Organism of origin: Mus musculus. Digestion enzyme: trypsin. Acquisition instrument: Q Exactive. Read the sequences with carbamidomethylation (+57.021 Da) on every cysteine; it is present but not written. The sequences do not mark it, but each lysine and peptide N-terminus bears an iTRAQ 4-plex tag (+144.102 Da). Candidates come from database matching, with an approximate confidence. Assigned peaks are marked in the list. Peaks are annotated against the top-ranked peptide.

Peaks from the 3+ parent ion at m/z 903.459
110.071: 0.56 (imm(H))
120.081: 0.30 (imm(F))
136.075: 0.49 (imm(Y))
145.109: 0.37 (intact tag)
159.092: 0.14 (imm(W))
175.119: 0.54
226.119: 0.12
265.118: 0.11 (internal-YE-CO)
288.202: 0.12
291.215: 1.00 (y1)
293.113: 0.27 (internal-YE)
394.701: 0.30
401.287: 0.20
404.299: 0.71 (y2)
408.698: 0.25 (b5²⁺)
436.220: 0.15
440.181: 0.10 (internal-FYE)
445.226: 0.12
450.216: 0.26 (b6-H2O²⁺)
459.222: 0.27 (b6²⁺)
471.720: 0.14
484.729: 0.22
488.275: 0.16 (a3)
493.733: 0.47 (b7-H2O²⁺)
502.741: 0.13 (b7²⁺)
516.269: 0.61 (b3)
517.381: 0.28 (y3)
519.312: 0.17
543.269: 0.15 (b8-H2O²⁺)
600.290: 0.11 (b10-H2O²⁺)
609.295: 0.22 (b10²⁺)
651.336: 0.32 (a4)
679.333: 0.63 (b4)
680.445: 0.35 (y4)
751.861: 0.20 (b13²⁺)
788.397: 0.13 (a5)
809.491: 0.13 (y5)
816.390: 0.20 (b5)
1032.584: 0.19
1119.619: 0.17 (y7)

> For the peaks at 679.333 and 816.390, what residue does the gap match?
Measured gap 137.057 versus residue mass 137.059: a match to histidine (H).

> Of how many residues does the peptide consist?
It contains 21 residues.

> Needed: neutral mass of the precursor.
The expression (m/z − 1.00728) × 3 evaluates to 2707.355 Da.

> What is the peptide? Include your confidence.
WGQYHTSVGGLGDSFYEYLLK (high)

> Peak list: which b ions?
b3, b4, b5, b6, b7, b10 and b13.

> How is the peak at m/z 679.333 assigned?
Assignment for m/z 679.333: b4, i.e. the first 4 residues (WGQY), charge 1+.

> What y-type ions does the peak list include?
y1, y2, y3, y4, y5 and y7.

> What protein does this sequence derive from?
Mannosyl-oligosaccharide 1,2-alpha-mannosidase IB (Man1a2, P39098), residues 387 to 407.